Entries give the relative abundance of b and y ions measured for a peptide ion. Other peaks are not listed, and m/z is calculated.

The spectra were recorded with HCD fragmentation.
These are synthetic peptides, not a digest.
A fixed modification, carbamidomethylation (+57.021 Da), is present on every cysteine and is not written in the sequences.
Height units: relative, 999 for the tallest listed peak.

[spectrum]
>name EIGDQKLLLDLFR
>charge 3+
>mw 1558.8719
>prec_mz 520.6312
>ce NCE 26
175.119	30 y1
243.134	70 b2
275.653	20 y4^2
322.187	110 y2
332.195	120 y5^2
388.737	20 y6^2
435.271	210 y3
509.326	70 y8^2
550.298	749 y4
573.356	100 y9^2
630.869	40 y10^2
659.380	999 y11^2
663.382	659 y5
715.922	40 y12^2
776.466	180 y6
784.420	40 b7
889.551	80 y7
897.504	30 b8
1017.646	10 y8

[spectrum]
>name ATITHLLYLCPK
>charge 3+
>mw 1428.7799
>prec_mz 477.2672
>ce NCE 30
147.113	120 y1
173.092	330 b2
244.166	599 y2
404.196	350 y3
517.280	270 y4
522.289	999 y8^2
572.813	539 y9^2
629.355	380 y10^2
637.367	50 b6
679.879	280 y11^2
680.344	669 y5
750.451	30 b7
793.428	689 y6
906.512	619 y7
1043.571	150 y8
1144.618	40 y9

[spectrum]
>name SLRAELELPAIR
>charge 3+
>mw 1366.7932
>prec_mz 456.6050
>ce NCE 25
175.119	20 y1
228.650	310 y4^2
285.192	30 y5^2
288.203	10 y2
335.698	20 b6^2
359.240	60 y3
400.219	60 b7^2
456.293	999 y4
456.761	20 b8^2
557.304	80 b5
569.377	90 y5
670.388	100 b6
698.420	30 y6
799.431	440 b7
912.515	100 b8

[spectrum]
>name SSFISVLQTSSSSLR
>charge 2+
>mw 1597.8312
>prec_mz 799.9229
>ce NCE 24
175.119	50 y1
288.203	30 y2
322.140	430 b3
375.235	70 y3
435.224	190 b4
462.267	90 y4
489.764	10 y9^2
522.256	100 b5
549.299	130 y5
582.815	20 y11^2
621.324	140 b6
636.331	280 y6
639.357	90 y12^2
712.891	60 y13^2
734.408	100 b7
737.379	480 y7
862.467	40 b8
865.437	739 y8
963.515	60 b9
978.521	999 y9
1077.590	280 y10
1164.622	829 y11
1277.706	90 y12